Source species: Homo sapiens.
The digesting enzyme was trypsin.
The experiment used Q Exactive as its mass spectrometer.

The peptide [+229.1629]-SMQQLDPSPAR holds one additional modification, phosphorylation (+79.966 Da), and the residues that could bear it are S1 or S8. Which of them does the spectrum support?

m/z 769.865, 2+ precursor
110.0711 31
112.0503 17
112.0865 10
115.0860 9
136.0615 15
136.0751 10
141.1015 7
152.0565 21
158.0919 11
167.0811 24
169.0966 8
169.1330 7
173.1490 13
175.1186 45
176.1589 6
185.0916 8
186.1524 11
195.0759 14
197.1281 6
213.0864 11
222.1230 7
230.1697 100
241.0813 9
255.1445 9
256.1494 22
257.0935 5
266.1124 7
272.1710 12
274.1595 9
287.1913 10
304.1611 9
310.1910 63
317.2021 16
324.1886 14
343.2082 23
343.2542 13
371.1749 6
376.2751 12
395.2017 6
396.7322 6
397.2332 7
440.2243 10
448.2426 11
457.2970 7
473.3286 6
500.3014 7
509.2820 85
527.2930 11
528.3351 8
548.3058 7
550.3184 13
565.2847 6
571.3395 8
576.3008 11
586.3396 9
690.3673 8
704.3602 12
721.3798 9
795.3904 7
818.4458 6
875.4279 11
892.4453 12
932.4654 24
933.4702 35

The position is S8, as in [+229.1629]-SMQQLDPS[+79.9663]PAR. b1+ at 317.2021, b4+ at 704.3602 and b6+ at 932.4654 can be matched with the modification on S8, but not with it on S1.

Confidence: confident
Explained peaks: 112.0865 (imm. R-NH3), 158.0919 (y1-NH3+), 175.1186 (y1+), 230.1697 (whole tag), 255.1445 (y5-H3PO4++), 317.2021 (b1+), 343.2082 (y3+), 448.2426 (b2+), 509.2820 (y5-H3PO4+), 548.3058 (a3+), 576.3008 (b3+), 704.3602 (b4+), 932.4654 (b6+)